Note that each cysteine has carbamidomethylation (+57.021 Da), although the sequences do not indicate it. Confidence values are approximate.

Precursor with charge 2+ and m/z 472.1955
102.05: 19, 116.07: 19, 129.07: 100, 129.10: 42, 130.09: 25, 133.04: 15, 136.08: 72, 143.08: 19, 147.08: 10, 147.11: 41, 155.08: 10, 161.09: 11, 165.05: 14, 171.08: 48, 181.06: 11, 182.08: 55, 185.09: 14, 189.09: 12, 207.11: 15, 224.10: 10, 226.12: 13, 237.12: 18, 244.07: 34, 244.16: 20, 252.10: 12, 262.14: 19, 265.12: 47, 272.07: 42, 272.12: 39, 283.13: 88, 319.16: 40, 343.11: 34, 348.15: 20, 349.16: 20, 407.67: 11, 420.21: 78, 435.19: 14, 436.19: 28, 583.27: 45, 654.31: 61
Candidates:
1. ECAYTGDK [firm]
Modifications: only the fixed ones | Formula: C38H58N10O16S | Precursor mass error: +1.2 ppm | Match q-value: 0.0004 | Source protein: Protein quiver (Bm2228, A0A4E9F650) | Protein positions: 94-101 | Species: Brugia malayi | Residues the ladder does not order: none
Fragment ions: 147.11 y1; 262.14 y2; 319.16 y3; 420.21 y4; 583.27 y5; 654.31 y6; 407.67 y7²⁺; 129.10 y1-H2O; 130.09 y1-NH3; 272.07 b2-H2O; 343.11 b3-H2O; 102.05 a1; 133.04 immonium C(cam); 136.08 immonium Y

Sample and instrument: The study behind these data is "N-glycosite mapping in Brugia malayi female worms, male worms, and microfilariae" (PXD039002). The sample comes from Brugia malayi. Sample conditions: material: whole worms; time: adult female; treatment: PNGase F deglycosylation in 18O water; extract: total tryptic peptides (no enrichment). Digested with trypsin. The mass spectrometer used was Q Exactive, with HCD as the fragmentation method.